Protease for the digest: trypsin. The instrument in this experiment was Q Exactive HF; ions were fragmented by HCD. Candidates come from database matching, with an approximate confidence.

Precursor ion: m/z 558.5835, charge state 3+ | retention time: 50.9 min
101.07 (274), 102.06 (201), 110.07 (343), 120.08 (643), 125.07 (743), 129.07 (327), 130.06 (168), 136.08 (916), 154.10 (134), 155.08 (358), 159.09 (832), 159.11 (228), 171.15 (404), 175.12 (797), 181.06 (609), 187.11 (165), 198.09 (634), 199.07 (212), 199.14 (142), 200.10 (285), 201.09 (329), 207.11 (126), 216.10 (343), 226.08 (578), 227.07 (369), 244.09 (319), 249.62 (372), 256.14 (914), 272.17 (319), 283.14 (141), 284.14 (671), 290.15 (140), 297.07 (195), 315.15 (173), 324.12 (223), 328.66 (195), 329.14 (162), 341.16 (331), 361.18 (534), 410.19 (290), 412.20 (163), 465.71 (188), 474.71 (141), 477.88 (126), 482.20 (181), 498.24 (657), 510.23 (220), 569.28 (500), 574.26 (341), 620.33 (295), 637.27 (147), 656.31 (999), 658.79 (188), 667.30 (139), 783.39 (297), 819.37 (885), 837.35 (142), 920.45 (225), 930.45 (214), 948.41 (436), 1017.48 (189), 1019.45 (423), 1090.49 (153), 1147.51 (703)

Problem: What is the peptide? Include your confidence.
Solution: QDPWGAAEYSAHADR [high, 99%]

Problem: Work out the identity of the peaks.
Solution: a1 at 101.07; imm E at 102.06; imm H at 110.07; internal-GA at 129.07; imm Y at 136.08; imm W at 159.09; y1 at 175.12; internal-GAA at 200.10; internal-AE at 201.09; a2 at 216.10; b2-H2O at 226.08; b2-NH3 at 227.07; y4^2 at 249.62; internal-PW-CO at 256.14; internal-PW at 284.14; y2 at 290.15; internal-WGA at 315.15; b3-NH3 at 324.12; y6^2 at 328.66; internal-GAAE at 329.14; internal-PWG at 341.16; y3 at 361.18; y7^2 at 410.19; internal-PWGA at 412.20; y8-H2O^2 at 465.71; y8^2 at 474.71; y4 at 498.24; y9^2 at 510.23; y5 at 569.28; y11^2 at 574.26; b6-H2O at 637.27; y6 at 656.31; y12-NH3^2 at 658.79; y12^2 at 667.30; y7 at 819.37; b8-H2O at 837.35; y8 at 948.41; y9 at 1019.45; y10 at 1090.49; y11 at 1147.51

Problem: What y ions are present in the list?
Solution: y1, y2, y3, y4, y5, y6, y7, y8, y9, y10, y11 and y12.